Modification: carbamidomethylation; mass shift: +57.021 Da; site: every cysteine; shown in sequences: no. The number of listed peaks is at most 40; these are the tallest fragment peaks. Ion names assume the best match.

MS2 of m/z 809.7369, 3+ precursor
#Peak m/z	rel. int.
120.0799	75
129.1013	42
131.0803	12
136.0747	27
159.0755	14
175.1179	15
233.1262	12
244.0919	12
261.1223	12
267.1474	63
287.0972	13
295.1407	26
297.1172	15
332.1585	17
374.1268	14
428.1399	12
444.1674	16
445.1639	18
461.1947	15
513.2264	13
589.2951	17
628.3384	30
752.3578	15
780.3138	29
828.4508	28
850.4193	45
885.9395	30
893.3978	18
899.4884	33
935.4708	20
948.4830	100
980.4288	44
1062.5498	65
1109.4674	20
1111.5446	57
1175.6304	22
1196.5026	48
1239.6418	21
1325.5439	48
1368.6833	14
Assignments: 175.12 y1 +R, 948.48 y9, 1111.54 y10 +Y, 1239.64 y11 +K, 1368.68 y12 +E, 850.42 y15(2+) +PYA, 885.94 y16(2+) +A, 935.47 y17(2+) +V, 159.08 b2 +AS, 445.16 b5 +GND, 428.14 b5-NH3, 131.08 a2, 233.13 int PY-CO, 261.12 int PY, 287.10 int GND, 332.16 int APY, 374.13 int SGND, 589.30 int PYAEK, 752.36 int PYAEKY, 120.08 imm F, 136.07 imm Y
Candidate: ASGNDIVAPYAEKYPNSTFVAGR (confidence 0.90)
Elemental formula: C108H163N29O35 | Bonds covered: 10 of 22 | Observed mass: 2426.189 Da | Residues whose order the peaks leave open: A1-S2, G3-D5, P9-A11, P15-G22
Probable second peptide in the scan: FFESESLTEDEMR (2+, m/z 810.35): 295.14 b2, 780.31 y6, 893.40 y7, 980.43 y8, 1109.47 y9, 1196.50 y10, 1325.54 y11

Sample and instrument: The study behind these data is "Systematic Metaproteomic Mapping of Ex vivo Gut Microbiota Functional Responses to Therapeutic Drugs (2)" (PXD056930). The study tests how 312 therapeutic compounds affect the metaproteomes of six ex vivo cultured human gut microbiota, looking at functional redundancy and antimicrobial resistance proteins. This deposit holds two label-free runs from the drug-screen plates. Sample conditions: organism: human gut metagenome; material: feces (ex vivo cultured gut microbiota). Digest: trypsin. MS2 spectra: HCD, acquired on Orbitrap Exploris 480.